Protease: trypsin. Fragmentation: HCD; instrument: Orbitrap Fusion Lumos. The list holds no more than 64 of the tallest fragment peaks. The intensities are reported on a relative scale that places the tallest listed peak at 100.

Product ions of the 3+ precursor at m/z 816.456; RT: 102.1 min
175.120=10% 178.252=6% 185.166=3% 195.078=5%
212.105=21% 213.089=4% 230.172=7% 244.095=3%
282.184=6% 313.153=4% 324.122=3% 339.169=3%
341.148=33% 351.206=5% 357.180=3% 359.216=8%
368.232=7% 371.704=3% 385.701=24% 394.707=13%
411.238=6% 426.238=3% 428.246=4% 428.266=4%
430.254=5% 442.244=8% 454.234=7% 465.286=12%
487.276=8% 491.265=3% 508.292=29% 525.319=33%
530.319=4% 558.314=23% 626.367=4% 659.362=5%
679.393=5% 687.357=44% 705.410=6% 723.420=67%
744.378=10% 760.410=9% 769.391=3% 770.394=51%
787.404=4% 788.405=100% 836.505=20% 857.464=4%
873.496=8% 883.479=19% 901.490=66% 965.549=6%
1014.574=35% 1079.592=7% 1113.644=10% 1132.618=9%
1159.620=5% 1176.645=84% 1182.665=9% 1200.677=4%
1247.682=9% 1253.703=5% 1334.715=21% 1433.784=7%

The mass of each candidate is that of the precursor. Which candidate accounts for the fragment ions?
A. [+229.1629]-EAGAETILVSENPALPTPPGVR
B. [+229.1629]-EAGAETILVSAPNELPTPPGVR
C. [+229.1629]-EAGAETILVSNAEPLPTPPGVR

Candidate B: [+229.1629]-EAGAETILVSAPNELPTPPGVR.

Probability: 99%
Identified fragments: [(788.405, "b6"), (1176.645, "y11"), (723.420, "y7"), (901.490, "b7"), (770.394, "b6-H2O"), (687.357, "b5"), (1014.574, "b8"), (525.319, "y5"), (341.148, "PNE internal"), (508.292, "y5-NH3"), (558.314, "b4"), (1334.715, "y13"), (212.105, "PN internal"), (836.505, "y8"), (883.479, "b7-H2O"), (1113.644, "b9"), (175.120, "y1"), (1247.682, "y12"), (760.410, "a6"), (1182.665, "b10-H2O"), (359.216, "b1"), (487.276, "b3"), (873.496, "a7"), (454.234, "PNEL internal"), (1079.592, "y10"), (230.172, "intact tag"), (1433.784, "y14"), (705.410, "y7-H2O"), (965.549, "y9"), (411.238, "y4-NH3"), (1159.620, "y11-NH3"), (430.254, "b2"), (659.362, "a5"), (351.206, "PPGV internal"), (1253.703, "b11-H2O"), (428.266, "y4"), (1200.677, "b10"), (626.367, "y6"), (530.319, "a4"), (244.095, "NE internal"), (339.169, "NEL-H2O internal"), (357.180, "NEL internal")]